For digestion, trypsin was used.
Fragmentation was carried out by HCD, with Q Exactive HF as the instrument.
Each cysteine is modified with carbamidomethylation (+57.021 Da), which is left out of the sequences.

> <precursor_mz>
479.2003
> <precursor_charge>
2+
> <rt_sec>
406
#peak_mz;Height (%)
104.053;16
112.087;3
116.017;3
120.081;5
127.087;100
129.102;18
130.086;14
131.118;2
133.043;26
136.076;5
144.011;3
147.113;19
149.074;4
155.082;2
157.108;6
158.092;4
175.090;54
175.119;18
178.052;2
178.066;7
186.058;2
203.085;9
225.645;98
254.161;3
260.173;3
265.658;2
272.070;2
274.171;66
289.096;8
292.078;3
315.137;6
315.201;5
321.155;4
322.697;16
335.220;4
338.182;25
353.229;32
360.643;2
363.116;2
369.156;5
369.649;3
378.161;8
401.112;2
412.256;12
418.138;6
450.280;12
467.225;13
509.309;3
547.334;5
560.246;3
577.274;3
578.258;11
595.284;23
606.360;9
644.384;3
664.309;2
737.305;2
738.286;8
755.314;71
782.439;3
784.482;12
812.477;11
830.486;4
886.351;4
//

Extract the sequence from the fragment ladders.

The neutral mass is 956.386 Da for the 2+ precursor at m/z 479.2003.

Series: y; read from: C-terminus; start: water plus a proton (19.018):
y1 175.119: +156.101 = R
y2 338.182: +163.063 = Y
y3 467.225: +129.043 = E
y4 595.284: +128.059 = Q
y5 755.314: +160.030 = C(+57.02)
y6 886.351: +131.037 = M
From the last y ion to the whole peptide (MH+): 71.04 = A

The b ions, taken from the N-terminus, build up from a proton (1.007):
b2 203.085: +202.078 = a gap that may be A + M, or D + S, or T + T (this step gives no order)
b3 363.116: +160.031 = C(+57.02)

It matches AMCQEYR, which is 956.384 Da by calculation.

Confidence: 99%
Marked peaks: 104.053 (M immonium); 112.087 (R-NH3 immonium); 133.043 (C(cam) immonium); 136.076 (Y immonium); 157.108 (y1-H2O); 158.092 (y1-NH3); 175.090 (a2); 175.119 (y1); 203.085 (b2); 321.155 (y2-NH3); 338.182 (y2); 363.116 (b3); 369.156 (y5-H2O 2+); 369.649 (y5-NH3 2+); 378.161 (y5 2+); 418.138 (int(CQE)); 467.225 (y3); 577.274 (y4-H2O); 578.258 (y4-NH3); 595.284 (y4); 737.305 (y5-H2O); 738.286 (y5-NH3); 755.314 (y5); 886.351 (y6)